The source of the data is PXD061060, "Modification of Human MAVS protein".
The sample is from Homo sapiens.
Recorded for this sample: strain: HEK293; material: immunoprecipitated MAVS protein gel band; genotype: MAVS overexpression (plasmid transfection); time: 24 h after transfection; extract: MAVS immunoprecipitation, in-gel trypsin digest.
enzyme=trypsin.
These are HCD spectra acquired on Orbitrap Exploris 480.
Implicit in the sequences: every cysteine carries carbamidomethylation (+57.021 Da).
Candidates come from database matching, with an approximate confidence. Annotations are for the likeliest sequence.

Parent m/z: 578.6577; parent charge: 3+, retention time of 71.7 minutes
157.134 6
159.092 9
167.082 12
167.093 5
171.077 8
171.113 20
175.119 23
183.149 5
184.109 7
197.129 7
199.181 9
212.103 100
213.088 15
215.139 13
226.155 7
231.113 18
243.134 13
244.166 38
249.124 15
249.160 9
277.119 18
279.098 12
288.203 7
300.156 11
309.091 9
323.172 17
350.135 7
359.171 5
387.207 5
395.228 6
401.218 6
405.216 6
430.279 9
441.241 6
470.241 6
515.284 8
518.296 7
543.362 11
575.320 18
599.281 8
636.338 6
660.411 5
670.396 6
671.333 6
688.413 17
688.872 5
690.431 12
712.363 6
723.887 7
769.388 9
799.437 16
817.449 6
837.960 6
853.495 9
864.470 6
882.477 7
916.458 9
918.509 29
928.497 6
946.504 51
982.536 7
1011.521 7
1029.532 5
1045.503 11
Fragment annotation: 175.119 (y1), 288.203 (y2), 430.279 (y4), 543.362 (y5), 690.431 (y6), 853.495 (y7), 982.536 (y8), 441.241 (b7^2), 723.887 (b12^2), 636.338 (b5-NH3), 159.092 (imm. W)
Match: RRPGWVEYFIAALR, 90%
Mods: none; Error: -0.7 ppm; Bond coverage: 7 of 13; Species: Homo sapiens; Measured neutral mass: 1732.951 Da; Specificity: one end was not made by the enzyme